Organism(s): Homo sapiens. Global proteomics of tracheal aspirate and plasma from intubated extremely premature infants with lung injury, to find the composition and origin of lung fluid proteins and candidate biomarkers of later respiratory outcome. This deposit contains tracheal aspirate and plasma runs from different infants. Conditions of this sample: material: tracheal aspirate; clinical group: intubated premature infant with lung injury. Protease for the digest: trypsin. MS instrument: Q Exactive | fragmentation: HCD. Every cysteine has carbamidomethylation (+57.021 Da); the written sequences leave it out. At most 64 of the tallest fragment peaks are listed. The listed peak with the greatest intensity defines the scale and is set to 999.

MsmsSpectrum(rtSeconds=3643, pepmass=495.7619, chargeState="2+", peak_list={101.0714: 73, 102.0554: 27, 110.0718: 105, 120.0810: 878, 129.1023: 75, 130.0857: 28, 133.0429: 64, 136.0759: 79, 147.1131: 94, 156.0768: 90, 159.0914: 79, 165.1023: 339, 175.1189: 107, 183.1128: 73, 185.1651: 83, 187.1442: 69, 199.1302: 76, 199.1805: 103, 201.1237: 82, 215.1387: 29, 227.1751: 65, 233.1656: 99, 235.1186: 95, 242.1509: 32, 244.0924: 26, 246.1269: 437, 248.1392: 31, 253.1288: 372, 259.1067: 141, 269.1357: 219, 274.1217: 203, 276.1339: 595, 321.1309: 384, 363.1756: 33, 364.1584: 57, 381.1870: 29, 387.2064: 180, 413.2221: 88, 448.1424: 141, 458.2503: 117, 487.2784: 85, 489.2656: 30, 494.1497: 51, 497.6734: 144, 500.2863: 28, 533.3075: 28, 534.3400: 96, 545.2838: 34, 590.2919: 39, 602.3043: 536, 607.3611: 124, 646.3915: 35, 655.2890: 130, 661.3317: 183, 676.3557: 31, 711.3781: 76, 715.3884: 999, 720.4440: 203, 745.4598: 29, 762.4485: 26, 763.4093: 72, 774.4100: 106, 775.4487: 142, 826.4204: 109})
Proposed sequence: FQIGSPWR
Confidence: 75%
Could also be: FQLGSPWR - 20%
The sequence fits with Ile and with Leu.
Precursor neutral mass: 989.509 Da
Fragment ions (top candidate): 101.0714: immonium Q; 120.0810: immonium F; 159.0914: immonium W; 175.1189: y1; 242.1509: int QI; 248.1392: a2; 259.1067: b2-NH3; 276.1339: b2; 413.2221: y7-H2O++; 458.2503: y3; 545.2838: y4; 602.3043: y5; 715.3884: y6; 826.4204: y7-NH3